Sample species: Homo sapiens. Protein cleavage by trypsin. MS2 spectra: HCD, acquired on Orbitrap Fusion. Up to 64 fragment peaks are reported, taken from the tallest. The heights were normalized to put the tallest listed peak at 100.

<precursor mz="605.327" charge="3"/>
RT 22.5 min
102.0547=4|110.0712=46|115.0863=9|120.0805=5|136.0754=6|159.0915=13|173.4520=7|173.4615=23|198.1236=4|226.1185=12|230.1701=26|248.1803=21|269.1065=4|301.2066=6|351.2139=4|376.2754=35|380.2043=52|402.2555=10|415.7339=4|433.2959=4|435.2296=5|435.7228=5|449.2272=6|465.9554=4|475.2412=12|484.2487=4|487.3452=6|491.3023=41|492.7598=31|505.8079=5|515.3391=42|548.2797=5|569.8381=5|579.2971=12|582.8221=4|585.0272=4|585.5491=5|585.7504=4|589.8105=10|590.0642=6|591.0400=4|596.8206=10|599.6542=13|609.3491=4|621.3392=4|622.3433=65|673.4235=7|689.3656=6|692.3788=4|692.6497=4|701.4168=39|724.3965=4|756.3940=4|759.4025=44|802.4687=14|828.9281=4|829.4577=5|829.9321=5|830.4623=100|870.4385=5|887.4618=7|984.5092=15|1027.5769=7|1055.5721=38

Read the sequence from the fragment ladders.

The precursor, m/z 605.327 with charge state 3+, has neutral mass 1812.959 Da.

Take water plus a proton (19.018) as the start and read the y series from the C-terminus:
y1 376.2754: +357.2576 = K(+229.16)
y2 491.3023: +115.0269 = D
y3 622.3433: +131.0410 = M
y4 759.4025: +137.0592 = H
y5 887.4618: +128.0593 = Q
y6 984.5092: +97.0474 = P
Last y -> MH+ (whole peptide): 829.46 = residues left unassigned

From the N-terminus, the b series, with one proton (1.007) as its origin:
b1 301.2066: +300.1993 = A with the terminal +229.16
b2 402.2555: +101.0489 = T
b3 515.3391: +113.0836 = L/I
b4 701.4168: +186.0777 = W
b5 830.4623: +129.0455 = E
b7 1055.5721: +225.1098 = maybe P + Q; order not shown

Matched to (tmt)-ATIWEPQHMDK(tmt), 1812.960 Da calc. Caveat: nothing in these steps tells L from I.

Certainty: very high
Fragment matches:
102.05,imm E
110.07,imm H
159.09,imm W
198.12,internal PQ-CO
226.12,internal PQ
230.17,cleaved tag
269.11,internal HM
301.21,b1
376.28,y1
380.20,y4^2+
402.26,b2
435.23,y5-H2O^2+
435.72,y5-NH3^2+
484.25,y6-NH3^2+
487.35,a3
491.30,y2
492.76,y6^2+
515.34,b3
548.28,y7-H2O^2+
596.82,b8^2+
599.65,prec-NH3^3+
622.34,y3
673.42,a4
701.42,b4
759.40,y4
802.47,a5
830.46,b5
870.44,y5-NH3
887.46,y5
984.51,y6
1027.58,a7
1055.57,b7